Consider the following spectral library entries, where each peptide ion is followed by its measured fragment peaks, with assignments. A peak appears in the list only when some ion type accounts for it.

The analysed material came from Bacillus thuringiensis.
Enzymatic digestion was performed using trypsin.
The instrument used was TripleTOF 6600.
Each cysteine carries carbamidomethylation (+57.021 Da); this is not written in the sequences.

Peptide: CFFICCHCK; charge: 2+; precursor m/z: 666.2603
110.069 20 Imm-H
120.079 26 Imm-F
129.104 33 y1-H2O+
133.045 23 a1+
280.110 77 a2+
307.144 20 y2+
308.104 46 b2+
455.170 60 b3+
586.241 16 y8++
604.237 23 y4+
657.745 26 precursor-NH3++
764.264 49 y5+
877.347 69 y6+
1024.417 100 y7+
1171.486 13 y8+
Estimated confidence: very high

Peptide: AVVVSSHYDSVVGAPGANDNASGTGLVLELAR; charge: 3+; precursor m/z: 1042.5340
155.081 4 internal-PG
226.120 9 internal-GAP
270.183 7 b3+
359.245 7 y3+
455.187 19 internal-PGAND
488.279 19 y4+
543.318 5 b6+
601.371 30 y5+
700.438 19 y6+
813.517 10 y7+
843.440 11 b8+
869.446 5 y18-NH3++
870.542 29 y8+
958.463 17 b9+
971.571 12 y9+
1028.608 56 y10+
1045.501 23 b10+
1115.639 63 y11+
1126.551 51 b11-H2O+
1144.565 48 b11+
1186.671 25 y12+
1243.633 50 b12+
1283.642 3 y26-NH3++
1353.677 8 b14-H2O+
1371.694 100 b14+
1415.746 21 y14+
1736.897 30 y18-H2O+
1754.907 81 y18+
Estimated confidence: very high

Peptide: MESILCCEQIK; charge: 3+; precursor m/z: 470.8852
102.055 4 Imm-E
104.053 15 Imm-M
133.044 44 Imm-C(cam)
147.113 24 y1+
173.127 7 internal-SI-CO
201.124 5 internal-SI
233.096 9 a2+
258.109 10 internal-EQ
260.198 9 y2+
261.092 31 b2+
321.071 4 internal-CC
330.112 45 b3-H2O+
348.126 36 b3+
370.245 9 y3-H2O+
371.227 14 y3-NH3+
388.257 13 y3+
419.181 10 y6++
433.212 17 a4+
443.198 49 b4-H2O+
450.109 9 internal-CCE
461.206 30 b4+
499.291 8 y4-H2O+
500.274 6 y4-NH3+
517.297 32 y4+
556.276 10 b5-H2O+
574.291 19 b5+
659.324 4 y5-H2O+
660.298 14 y5-NH3+
677.328 100 y5+
819.352 6 y6-H2O+
820.331 16 y6-NH3+
837.354 77 y6+
950.446 12 y7+
1023.388 3 b8+
1151.465 2 b9+
Estimated confidence: very high

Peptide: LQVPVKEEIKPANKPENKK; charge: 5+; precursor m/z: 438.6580
102.055 10 Imm-E
129.102 100 y1-H2O+
147.111 22 y1+
225.119 9 b2-NH3+
242.150 35 b2+
308.174 10 y5++
310.178 11 y8+++
342.529 7 y9+++
500.270 7 internal-KEEI
583.309 14 internal-PVKEE
598.315 10 y5-NH3+
615.339 52 y5+
696.391 14 internal-PVKEEI
753.910 11 y13-H2O++
826.972 14 y14++
857.489 8 y7+
876.513 7 y15++
923.518 15 b8+
928.514 12 y8+
1008.540 3 y9-NH3+
1025.570 82 y9+
1038.574 3 y18++
1153.658 4 y10+
1266.757 3 y11+
1377.772 1 y12-H2O+
1524.817 7 y13+
1832.052 11 y16-NH3+
1849.057 13 y16+
2059.154 4 y18-NH3+
Estimated confidence: very high